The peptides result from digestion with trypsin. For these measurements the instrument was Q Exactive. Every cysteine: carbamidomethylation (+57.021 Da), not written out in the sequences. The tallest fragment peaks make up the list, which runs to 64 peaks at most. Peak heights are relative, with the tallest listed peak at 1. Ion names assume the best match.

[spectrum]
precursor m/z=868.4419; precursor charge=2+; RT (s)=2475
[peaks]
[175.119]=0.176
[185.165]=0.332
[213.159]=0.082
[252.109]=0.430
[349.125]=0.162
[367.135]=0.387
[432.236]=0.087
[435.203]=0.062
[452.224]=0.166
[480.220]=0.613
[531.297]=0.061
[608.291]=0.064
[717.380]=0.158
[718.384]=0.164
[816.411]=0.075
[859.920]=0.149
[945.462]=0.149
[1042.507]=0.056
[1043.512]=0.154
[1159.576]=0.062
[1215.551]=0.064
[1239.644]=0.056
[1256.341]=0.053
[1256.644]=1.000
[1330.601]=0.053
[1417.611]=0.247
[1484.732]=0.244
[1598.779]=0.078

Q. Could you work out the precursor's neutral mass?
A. Mass (neutral) 1734.869 Da, computed as (m/z − 1.00728) × 2.

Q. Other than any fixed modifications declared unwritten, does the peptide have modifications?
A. Negative.

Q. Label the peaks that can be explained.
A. y1 at 175.119, b2 at 252.109, b3-H2O at 349.125, b3 at 367.135, a4 at 452.224, b4 at 480.220, y7 at 816.411, prec-NH3²⁺ at 859.920, y8 at 945.462, y10 at 1159.576, y11 at 1256.644, y13 at 1484.732, y14 at 1598.779

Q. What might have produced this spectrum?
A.
#1 HNDLPTLENEIGVER (very likely)